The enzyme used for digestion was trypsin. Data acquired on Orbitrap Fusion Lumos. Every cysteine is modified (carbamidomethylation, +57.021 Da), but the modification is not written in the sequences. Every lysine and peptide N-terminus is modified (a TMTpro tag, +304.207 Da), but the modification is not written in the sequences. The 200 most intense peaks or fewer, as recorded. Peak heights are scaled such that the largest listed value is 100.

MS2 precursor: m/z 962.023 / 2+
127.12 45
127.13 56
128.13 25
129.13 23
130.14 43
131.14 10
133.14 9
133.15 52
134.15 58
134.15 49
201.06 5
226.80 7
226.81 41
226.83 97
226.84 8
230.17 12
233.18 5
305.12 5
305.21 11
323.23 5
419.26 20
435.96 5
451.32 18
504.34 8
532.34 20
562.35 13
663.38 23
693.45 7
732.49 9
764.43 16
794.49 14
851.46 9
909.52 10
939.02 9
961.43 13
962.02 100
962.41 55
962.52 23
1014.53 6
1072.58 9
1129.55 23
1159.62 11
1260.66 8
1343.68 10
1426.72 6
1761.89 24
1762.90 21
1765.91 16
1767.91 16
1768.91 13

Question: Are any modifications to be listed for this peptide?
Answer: Yes. What should be reported: formylation on T10.

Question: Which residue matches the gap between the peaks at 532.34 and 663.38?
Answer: Gap 131.04: methionine (M), residue mass 131.04.

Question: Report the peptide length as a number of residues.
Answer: 11 residues long.

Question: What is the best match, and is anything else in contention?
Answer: NLMTSYDTLT(fo)K - 90%

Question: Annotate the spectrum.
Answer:
* 451.32 = y1 +K
* 693.45 = y3 +LT(fo)
* 794.49 = y4 +T
* 909.52 = y5 +D
* 1072.58 = y6 +Y
* 1159.62 = y7 +S
* 1260.66 = y8 +T
* 419.26 = b1 +N
* 532.34 = b2 +L
* 663.38 = b3 +M
* 764.43 = b4 +T
* 851.46 = b5 +S
* 1014.53 = b6 +Y
* 1129.55 = b7 +D
* 1343.68 = b9 +TL
* 562.35 = y2-H2O
* 504.34 = a2
* 962.02 = precursor++
* 305.21 = whole tag
* 127.12 = reporter
* 127.13 = reporter
* 128.13 = reporter
* 129.13 = reporter
* 130.14 = reporter
* 131.14 = reporter
* 133.14 = reporter
* 133.15 = reporter
* 134.15 = reporter
* 134.15 = reporter
* 962.52 = precursor++ iso1

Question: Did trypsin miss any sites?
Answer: Missed sites: 0.

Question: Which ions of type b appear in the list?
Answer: b1, b2, b3, b4, b5, b6, b7 and b9.